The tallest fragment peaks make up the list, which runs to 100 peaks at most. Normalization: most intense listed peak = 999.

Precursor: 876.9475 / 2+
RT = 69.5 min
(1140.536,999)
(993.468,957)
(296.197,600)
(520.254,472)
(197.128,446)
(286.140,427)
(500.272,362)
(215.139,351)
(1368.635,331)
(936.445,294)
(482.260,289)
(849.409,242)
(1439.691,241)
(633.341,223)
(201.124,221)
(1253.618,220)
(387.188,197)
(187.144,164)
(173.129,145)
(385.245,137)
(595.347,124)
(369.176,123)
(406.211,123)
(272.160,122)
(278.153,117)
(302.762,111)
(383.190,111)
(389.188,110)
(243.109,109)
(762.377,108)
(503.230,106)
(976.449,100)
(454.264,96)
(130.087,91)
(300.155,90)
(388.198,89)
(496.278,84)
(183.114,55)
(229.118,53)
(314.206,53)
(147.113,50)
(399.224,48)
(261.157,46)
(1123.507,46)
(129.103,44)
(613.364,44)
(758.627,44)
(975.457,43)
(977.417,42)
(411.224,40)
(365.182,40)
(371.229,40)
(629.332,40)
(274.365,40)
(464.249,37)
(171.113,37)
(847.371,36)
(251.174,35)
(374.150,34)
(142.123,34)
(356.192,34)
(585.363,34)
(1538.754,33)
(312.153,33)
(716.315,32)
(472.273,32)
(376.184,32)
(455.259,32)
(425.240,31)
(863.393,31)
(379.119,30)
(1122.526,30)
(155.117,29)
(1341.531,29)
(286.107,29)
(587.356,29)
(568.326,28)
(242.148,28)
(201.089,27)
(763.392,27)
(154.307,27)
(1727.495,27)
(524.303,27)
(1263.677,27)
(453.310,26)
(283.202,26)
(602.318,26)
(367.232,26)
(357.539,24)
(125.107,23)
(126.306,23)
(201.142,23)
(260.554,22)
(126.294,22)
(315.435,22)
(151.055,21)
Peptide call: LTVADIFGSSEINQMK
Reliability: 0.99
PTMs: none; Calculated mass: 1751.8764 Da; Source protein: Glutathione S transferase T1 (GstT1, Q7K0B6); Position in protein: 165-180; Species: Drosophila melanogaster; Precursor neutral mass: 1751.880 Da; Order not shown by the fragments: L1-T2
Fragment matches: 129.103 y1-H2O+; 130.087 y1-NH3+; 147.113 y1+; 171.113 int(VA); 173.129 int(TV-CO); 183.114 int(TV-H2O); 187.144 a2+; 197.128 b2-H2O+; 201.124 int(TV); 215.139 b2+; 229.118 int(DI); 243.109 int(NQ); 261.157 int(IF); 272.160 int(TVA); 278.153 y2+; 286.140 int(VAD); 296.197 b3-H2O+; 300.155 int(ADI); 314.206 b3+; 356.192 int(INQ); 367.232 b4-H2O+; 374.150 int(NQM); 376.184 int(DIF); 385.245 b4+; 387.188 int(TVAD); 388.198 y3-H2O+; 389.188 y3-NH3+; 399.224 int(VADI); 406.211 y3+; 472.273 a5+; 482.260 b5-H2O+; 500.272 b5+; 503.230 y4-NH3+; 520.254 y4+; 595.347 b6-H2O+; 633.341 y5+; 762.377 y6+; 849.409 y7+; 936.445 y8+; 975.457 y9-H2O+; 976.449 y9-NH3+; 993.468 y9+; 1122.526 y10-H2O+; 1123.507 y10-NH3+; 1140.536 y10+; 1253.618 y11+; 1368.635 y12+; 1439.691 y13+; 1538.754 y14+

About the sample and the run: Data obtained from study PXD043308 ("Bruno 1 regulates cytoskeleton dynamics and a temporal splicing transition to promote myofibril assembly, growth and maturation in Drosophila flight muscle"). The sample was taken from Drosophila melanogaster. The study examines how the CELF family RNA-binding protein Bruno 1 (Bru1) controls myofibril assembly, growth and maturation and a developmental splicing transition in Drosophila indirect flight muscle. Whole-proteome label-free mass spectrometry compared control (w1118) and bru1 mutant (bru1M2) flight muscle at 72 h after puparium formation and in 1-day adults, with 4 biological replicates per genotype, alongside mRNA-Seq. Sample conditions: material: flight muscle. Protease used: trypsin. Acquired on Q Exactive HF with HCD.